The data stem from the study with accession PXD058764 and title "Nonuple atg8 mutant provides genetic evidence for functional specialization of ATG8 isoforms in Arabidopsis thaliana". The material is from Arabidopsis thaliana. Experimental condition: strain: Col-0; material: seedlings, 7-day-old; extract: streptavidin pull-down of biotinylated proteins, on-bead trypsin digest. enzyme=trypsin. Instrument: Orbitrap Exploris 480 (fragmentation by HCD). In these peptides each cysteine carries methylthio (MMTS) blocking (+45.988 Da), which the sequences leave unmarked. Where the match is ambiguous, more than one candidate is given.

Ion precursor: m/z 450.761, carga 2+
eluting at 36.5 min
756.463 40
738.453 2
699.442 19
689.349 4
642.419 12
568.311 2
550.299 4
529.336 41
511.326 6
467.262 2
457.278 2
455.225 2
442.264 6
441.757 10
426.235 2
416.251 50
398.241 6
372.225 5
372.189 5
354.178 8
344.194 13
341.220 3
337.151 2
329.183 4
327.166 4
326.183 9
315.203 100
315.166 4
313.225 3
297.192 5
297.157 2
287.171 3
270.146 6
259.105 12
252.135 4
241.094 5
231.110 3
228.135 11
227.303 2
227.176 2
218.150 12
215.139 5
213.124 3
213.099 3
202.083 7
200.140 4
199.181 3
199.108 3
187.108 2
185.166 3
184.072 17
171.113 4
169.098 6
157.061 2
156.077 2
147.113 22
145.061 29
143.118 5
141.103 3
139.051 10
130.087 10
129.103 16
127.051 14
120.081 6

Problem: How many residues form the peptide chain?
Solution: Residues: 10.

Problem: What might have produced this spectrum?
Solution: GSGGLITPAK
Assignment confidence: high
Other contenders: -

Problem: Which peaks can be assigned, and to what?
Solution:
147.113: y_1
218.150: y_2
315.203: y_3
416.251: y_4
529.336: y_5
642.419: y_6
699.442: y_7
756.463: y_8
145.061: b_2
202.083: b_3
259.105: b_4
372.189: b_5
129.103: y_1-H2O
130.087: y_1-NH3
200.140: y_2-H2O
297.192: y_3-H2O
398.241: y_4-H2O
511.326: y_5-H2O
341.220: y_7-H2O++
738.453: y_8-H2O
127.051: b_2-H2O
184.072: b_3-H2O
241.094: b_4-H2O
354.178: b_5-H2O
467.262: b_6-H2O
568.311: b_7-H2O
231.110: a_4
344.194: a_5
441.757: precursor-H2O++
141.103: PA-CO internal
143.118: GL-CO internal
169.098: PA internal
171.113: GL internal
199.108: TP internal
199.181: LI-CO internal
215.139: IT internal
227.176: LI internal
228.135: GGL internal
252.135: TPA-H2O internal
270.146: TPA internal
315.166: SGGL internal

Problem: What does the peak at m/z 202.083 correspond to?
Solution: The peak at m/z 202.083 is the ion b_3, which here means the first 3 residues (GSG), charge 1+.

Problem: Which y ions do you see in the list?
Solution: y1, y2, y3, y4, y5, y6, y7 and y8.

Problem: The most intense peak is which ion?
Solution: Ion: y_3. m/z: 315.203. Corresponds to the last 3 residues (PAK), charge 1+.

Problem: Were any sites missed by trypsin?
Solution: None present.